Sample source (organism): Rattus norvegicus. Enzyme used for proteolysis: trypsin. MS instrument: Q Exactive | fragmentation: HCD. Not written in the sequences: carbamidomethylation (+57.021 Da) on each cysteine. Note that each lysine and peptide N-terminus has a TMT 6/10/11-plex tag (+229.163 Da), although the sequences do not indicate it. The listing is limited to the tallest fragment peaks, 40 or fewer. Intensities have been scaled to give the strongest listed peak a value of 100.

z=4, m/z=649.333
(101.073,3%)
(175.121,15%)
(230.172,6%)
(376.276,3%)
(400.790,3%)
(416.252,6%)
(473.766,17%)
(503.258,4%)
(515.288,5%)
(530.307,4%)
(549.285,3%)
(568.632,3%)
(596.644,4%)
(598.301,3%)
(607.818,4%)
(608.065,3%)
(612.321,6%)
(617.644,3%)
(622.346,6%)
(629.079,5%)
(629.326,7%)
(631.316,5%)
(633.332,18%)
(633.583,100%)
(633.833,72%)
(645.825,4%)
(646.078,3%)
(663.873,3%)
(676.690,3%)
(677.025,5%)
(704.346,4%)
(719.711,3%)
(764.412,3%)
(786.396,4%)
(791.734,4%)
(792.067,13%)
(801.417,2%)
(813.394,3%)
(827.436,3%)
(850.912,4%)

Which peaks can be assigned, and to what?
y1+	175.121
cleaved tag	230.172
b3++	416.252
b4++	473.766
y4+	503.258
b9+++	515.288
b5++	530.307
b10+++	568.632
b11+++	617.644
y5+	631.316
parent-CH4SO++++	633.332
b7-NH3++	663.873
y7-CH4SO+	827.436

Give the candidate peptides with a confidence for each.
EKDDIQRAECM[Oxidation]LQQAER (99%)

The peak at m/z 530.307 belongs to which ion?
The peak at m/z 530.307 is the ion b5++, which here means the first 5 residues (EKDDI), charge 2+.